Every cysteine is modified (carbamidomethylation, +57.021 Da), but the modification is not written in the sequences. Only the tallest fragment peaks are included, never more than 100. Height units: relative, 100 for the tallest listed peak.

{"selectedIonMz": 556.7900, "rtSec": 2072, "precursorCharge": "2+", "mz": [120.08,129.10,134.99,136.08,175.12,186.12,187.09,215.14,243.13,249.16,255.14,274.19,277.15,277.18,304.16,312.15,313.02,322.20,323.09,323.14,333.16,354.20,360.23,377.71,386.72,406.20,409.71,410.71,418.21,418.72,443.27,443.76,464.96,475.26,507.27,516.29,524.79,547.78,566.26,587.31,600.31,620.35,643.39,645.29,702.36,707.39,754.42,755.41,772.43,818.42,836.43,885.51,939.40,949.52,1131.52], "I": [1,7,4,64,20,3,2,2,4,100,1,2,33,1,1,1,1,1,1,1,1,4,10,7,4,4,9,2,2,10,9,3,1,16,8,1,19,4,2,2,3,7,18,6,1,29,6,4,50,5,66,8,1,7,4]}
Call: YLESLM(+15.99)GKR 99%
PTMs: oxidation on M6
Formula: C48H81N13O15S
Theoretical neutral mass: 1111.5696 Da
Matched intensity: 88%
Protein: VIP peptides (VIP, P01282)
Observed mass: 1111.565 Da
Marked peaks:
- imm(Y), 136.08
- y1, 175.12
- GK internal, 186.12
- LE-CO internal, 215.14
- LE internal, 243.13
- a2, 249.16
- b2, 277.15
- y6-CH4SO++, 322.20
- M(+15.99)GK internal, 333.16
- y6++, 354.20
- y3, 360.23
- y7-CH4SO++, 386.72
- b3, 406.20
- y7-H2O++, 409.71
- y7++, 418.72
- y4-CH4SO, 443.27
- y8++, 475.26
- y4, 507.27
- prec-CH4SO++, 524.79
- prec-H2O++, 547.78
- y5, 620.35
- y6-CH4SO, 643.39
- y6, 707.39
- y7-CH4SO, 772.43
- y7-H2O, 818.42
- y7, 836.43
- y8-CH4SO, 885.51
- y8, 949.52

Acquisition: The sample analysed here came from Homo sapiens. Proteolysis: trypsin. Spectra were acquired by HCD fragmentation.